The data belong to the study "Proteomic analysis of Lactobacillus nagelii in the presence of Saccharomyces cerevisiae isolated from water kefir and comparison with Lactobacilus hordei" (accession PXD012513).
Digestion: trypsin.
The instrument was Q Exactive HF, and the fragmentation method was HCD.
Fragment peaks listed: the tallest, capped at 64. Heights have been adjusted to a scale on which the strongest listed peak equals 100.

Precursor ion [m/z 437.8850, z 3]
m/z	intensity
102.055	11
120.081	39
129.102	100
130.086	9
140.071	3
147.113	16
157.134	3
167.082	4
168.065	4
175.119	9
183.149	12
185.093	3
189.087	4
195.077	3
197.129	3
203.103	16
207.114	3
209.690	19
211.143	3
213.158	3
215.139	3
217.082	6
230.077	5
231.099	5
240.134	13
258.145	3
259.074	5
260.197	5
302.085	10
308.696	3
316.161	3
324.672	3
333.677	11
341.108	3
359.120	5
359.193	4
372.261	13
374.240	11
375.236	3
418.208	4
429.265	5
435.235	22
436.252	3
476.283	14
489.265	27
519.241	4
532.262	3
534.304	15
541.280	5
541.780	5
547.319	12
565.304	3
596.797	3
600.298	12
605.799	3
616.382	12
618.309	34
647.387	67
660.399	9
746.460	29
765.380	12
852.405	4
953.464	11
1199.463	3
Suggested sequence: TEKTSFEDNLK, probability 0.99
Modifications: none
Formula: C56H90N14O22
Calculated mass: 1310.6354 Da
Cleavages seen: 10 of 10
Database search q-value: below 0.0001
Taxon: Liquorilactobacillus hordei
Neutral mass: 1310.633 Da
Order not fixed by the main ion series: none
Peak assignments: 147.113 = y1, 260.197 = y2, 374.240 = y3, 489.265 = y4, 618.309 = y5, 765.380 = y6, 852.405 = y7, 953.464 = y8, 541.280 = y9++, 605.799 = y10++, 231.099 = b2, 359.193 = b3, 129.102 = y1-H2O, 130.086 = y1-NH3, 600.298 = y5-H2O, 596.797 = y10-H2O++, 203.103 = a2, 341.108 = internal EDN-H2O, 359.120 = internal EDN, 102.055 = Imm-E, 120.081 = Imm-F, 541.780 = y9++ iso1